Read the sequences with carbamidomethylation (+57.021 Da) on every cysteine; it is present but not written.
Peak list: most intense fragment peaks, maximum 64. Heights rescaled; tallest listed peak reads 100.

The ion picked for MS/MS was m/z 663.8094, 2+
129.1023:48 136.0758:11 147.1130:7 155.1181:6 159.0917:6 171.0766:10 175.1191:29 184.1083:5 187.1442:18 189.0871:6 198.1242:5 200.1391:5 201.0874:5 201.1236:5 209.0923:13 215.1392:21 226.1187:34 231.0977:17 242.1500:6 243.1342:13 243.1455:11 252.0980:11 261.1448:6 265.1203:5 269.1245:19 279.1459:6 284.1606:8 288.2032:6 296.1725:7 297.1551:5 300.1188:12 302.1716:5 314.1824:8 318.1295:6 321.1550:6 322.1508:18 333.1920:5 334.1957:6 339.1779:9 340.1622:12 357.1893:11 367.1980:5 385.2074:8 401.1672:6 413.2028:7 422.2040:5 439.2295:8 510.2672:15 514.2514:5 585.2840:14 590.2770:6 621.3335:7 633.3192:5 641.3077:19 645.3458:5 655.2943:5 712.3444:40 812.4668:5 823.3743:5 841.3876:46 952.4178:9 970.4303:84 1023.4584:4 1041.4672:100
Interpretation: [+43.0058]-NKAEEAMATYR [confident, 99%]
Share of listed intensity explained: 55%
Identified fragments: y9+ (1041.4672); y8+ (970.4303); y7+ (841.3876); y6+ (712.3444); y1+ (175.1191); y5+ (641.3077); b2-NH3+ (269.1245); y4+ (510.2672); y10++ (585.2840); b3-NH3+ (340.1622); imm. Y (136.0758); b3+ (357.1893); y8-H2O+ (952.4178); b3-H2O+ (339.1779); y3+ (439.2295); y5++ (321.1550); internal AEEA (401.1672); precursor-NH3++ (655.2943); internal TY (265.1203); y3-NH3+ (422.2040); y7-H2O+ (823.3743); internal KA (200.1391); internal AE (201.0874); y9-H2O+ (1023.4584)

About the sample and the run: Source species: Homo sapiens. Recorded for this sample: clinical group: histologically normal; time: adult; material: CD4+ T cells; extract: basic reversed-phase peptide fractionation; method: basic reversed-phase fractionation, LTQ Orbitrap Elite; fraction: 12. The peptides result from digestion with trypsin. These are HCD spectra.